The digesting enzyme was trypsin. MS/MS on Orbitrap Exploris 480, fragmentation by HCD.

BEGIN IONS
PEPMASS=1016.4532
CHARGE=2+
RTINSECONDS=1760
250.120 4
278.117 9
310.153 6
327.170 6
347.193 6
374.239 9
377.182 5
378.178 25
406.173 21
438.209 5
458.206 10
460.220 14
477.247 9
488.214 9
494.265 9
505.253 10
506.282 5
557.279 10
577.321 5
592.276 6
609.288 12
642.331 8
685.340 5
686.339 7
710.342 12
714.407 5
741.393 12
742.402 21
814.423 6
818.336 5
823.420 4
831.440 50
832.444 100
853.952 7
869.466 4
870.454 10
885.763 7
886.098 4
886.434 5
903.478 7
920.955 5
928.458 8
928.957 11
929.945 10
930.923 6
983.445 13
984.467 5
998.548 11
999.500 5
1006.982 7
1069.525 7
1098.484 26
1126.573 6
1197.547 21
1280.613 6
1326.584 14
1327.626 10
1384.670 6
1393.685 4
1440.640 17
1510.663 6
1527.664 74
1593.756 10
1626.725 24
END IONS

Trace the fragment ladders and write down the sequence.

A precursor at m/z 1016.4532 with charge 2+ means a neutral mass of 2030.892 Da.

y ladder from the C-terminus, baseline water + proton = 19.018:
y? 347.193: +328.175 = a stretch of undetermined residues
y? 494.265: +147.072 = F
y? 609.288: +115.023 = D
y? 710.342: +101.054 = T
y? 823.420: +113.078 = L/I
y? 983.445: +160.025 = C(+57.02)
y? 1098.484: +115.039 = D
y? 1197.547: +99.063 = V
y? 1326.584: +129.037 = E
y? 1440.640: +114.056 = N
y? 1527.664: +87.024 = S
y? 1626.725: +99.061 = V
How far from the last y ion to MH+? 405.17 = a stretch of undetermined residues

Reading from the N-terminal end, the b series starts at a proton (1.007):
b? 406.173: +405.166 = a stretch of undetermined residues
b? 592.276: +186.103 = a gap, perhaps S + V

Sequence with mass gaps: (405.166 Da)VSNEVDC(cam)LTDF(328.175 Da). I and L are not distinguished.

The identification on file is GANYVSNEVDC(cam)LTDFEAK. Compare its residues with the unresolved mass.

- GANY: calculated 405.165, observed 405.166
- EAK: calculated 328.175, observed 328.175
Total: 2030.889 Da calculated, 2030.892 Da from the precursor.

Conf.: 99%
Fragment ions: [(347.193, "y3"), (377.182, "NYV internal"), (378.178, "a4"), (406.173, "b4"), (488.214, "b5-NH3"), (494.265, "y4"), (592.276, "b6"), (609.288, "y5"), (710.342, "y6"), (818.336, "b8-NH3"), (823.420, "y7"), (983.445, "y8"), (1098.484, "y9"), (1197.547, "y10"), (1326.584, "y11"), (1440.640, "y12"), (1510.663, "y13-NH3"), (1527.664, "y13"), (1626.725, "y14")]